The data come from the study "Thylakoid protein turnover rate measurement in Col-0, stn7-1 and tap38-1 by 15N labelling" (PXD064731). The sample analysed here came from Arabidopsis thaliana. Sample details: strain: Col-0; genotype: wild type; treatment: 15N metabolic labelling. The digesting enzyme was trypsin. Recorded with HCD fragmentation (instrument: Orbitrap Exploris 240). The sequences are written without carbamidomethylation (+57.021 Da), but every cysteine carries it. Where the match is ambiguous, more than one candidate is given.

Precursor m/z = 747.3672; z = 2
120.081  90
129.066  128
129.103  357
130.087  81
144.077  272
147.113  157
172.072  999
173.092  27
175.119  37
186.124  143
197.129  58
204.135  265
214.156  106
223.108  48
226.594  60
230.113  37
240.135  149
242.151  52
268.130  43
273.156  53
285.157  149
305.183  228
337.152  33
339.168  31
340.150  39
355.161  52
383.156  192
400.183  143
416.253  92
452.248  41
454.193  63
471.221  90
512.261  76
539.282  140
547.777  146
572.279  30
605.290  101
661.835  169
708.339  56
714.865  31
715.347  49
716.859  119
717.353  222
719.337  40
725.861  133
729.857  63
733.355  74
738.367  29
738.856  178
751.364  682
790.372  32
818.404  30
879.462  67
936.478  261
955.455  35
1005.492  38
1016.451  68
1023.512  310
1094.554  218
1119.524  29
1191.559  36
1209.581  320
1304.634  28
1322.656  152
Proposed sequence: [Carbamyl]-QLDASGKPDSFTGK
Certainty: favoured, 80%
Alternative assignments: other, outside chance, 20%
Matched peaks: b1 172.072 | y7 751.364 | y1-H2O 129.103 | y12 1209.581 | y10 1023.512 | a1 144.077 | y2 204.135 | y9 936.478 | y3 305.183 | y11 1094.554 | b3-NH3 383.156 | prec-NH3²⁺ 738.856 | y13²⁺ 661.835 | y1 147.113 | y13 1322.656 | b2 285.157 | y11²⁺ 547.777 | y2-H2O 186.124 | b3 400.183 | y5 539.282 | y12²⁺ 605.290 | b4 471.221 | imm F 120.081 | y1-NH3 130.087 | y10²⁺ 512.261 | y7-H2O 733.355 | y8 879.462 | b4-NH3 454.193 | internal SGK 273.156 | b2-NH3 268.130 | y4 452.248 | y10-H2O 1005.492 | y12-H2O 1191.559 | b9 955.455 | prec-H2O²⁺ 738.367 | y13-H2O 1304.634